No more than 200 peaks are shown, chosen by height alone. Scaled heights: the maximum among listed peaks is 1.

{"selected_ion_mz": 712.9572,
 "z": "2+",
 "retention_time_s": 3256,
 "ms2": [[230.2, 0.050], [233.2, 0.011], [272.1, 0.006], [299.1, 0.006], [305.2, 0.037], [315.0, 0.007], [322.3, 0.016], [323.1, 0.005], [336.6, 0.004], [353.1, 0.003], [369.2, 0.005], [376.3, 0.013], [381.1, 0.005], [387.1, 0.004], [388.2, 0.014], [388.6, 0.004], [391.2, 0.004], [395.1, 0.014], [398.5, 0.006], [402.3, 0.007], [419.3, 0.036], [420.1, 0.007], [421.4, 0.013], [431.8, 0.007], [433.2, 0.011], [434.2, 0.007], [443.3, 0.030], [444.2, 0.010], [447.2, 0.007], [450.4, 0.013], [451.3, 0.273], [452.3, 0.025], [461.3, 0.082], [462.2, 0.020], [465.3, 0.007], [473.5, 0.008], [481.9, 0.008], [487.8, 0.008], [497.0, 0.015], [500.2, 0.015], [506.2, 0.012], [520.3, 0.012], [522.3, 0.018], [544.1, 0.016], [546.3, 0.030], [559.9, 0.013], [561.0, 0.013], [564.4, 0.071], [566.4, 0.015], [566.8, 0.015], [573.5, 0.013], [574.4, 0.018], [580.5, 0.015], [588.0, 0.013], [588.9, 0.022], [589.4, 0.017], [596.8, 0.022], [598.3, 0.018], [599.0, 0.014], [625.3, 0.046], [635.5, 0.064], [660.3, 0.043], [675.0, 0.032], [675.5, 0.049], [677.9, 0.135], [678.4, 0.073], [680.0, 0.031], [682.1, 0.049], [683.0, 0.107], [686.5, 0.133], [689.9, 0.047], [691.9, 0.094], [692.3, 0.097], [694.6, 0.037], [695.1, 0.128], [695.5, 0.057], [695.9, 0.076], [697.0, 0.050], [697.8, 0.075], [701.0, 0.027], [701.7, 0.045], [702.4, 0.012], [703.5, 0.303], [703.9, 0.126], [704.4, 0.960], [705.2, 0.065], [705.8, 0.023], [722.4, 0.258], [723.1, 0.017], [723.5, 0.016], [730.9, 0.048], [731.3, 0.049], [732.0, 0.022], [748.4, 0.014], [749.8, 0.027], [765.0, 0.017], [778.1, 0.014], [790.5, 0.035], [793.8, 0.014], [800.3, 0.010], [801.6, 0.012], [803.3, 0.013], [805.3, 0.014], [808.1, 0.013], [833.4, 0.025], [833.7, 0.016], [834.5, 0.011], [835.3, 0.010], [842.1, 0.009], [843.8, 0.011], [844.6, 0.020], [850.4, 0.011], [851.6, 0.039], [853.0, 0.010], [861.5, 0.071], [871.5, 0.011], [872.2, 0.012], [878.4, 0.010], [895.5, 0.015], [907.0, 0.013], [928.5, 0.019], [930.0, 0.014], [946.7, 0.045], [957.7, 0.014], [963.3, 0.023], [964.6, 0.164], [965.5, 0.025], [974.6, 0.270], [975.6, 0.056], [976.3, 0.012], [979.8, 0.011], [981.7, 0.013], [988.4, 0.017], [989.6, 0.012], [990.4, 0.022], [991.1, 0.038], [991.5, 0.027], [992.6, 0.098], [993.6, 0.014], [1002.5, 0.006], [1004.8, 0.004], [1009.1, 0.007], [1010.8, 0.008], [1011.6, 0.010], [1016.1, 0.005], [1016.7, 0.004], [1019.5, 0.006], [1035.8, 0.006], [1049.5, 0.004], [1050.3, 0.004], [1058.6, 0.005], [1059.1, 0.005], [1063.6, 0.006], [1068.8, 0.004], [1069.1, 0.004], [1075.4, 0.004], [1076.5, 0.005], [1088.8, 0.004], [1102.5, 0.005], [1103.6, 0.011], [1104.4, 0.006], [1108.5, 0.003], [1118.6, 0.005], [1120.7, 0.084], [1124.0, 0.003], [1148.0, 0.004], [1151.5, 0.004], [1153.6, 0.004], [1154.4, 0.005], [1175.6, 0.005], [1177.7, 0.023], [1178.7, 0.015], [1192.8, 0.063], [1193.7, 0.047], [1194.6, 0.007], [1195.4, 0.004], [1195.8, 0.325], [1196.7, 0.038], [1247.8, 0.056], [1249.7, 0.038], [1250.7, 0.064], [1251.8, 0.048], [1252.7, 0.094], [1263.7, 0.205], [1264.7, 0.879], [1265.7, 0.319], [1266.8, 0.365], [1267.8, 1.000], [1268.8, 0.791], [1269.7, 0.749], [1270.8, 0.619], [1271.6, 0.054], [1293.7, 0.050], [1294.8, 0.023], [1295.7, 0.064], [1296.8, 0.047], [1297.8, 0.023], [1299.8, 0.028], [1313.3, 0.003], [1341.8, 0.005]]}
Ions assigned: 451.3 -> y1 | 452.3 -> y1 13C | 461.3 -> b1 | 462.2 -> b1 13C | 564.4 -> y2 | 635.5 -> y3 | 675.5 -> a3 | 686.5 -> b3-NH3 | 703.5 -> b3 | 703.9 -> precursor-H2O²⁺ | 722.4 -> y4 | 790.5 -> b4 | 851.6 -> y5 | 861.5 -> b5 | 964.6 -> y6 | 965.5 -> y6 13C | 974.6 -> b6 | 975.6 -> b6 13C
Putative peptide: (tmtpro)-RIESALK(tmtpro)
How sure: secure
Lower-ranked matches: none
Modifications: a TMTpro tag on the N-terminus and a TMTpro tag on K7; Chemical formula: C51[13C]14H115N13[15N]4O17; Precursor mass error: -0.7 ppm; Share of listed intensity explained: 17%; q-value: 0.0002; Protein match: Ribonuclease E (KY5_2715c, A0A291Q8D8); Organism: Streptomyces formicae; Precursor neutral mass: 1423.900 Da; Residues whose order the peaks leave open: none

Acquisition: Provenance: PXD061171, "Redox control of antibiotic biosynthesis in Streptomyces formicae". Sample organism: Streptomyces formicae. Recorded for this sample: material: whole-cell biomass; medium: SFM agar; time: 5 days growth. The digesting enzyme was trypsin. The mass spectrometer used was Orbitrap Eclipse, with CID as the fragmentation method. Low-resolution MS/MS; allow 0.5 m/z on fragment masses.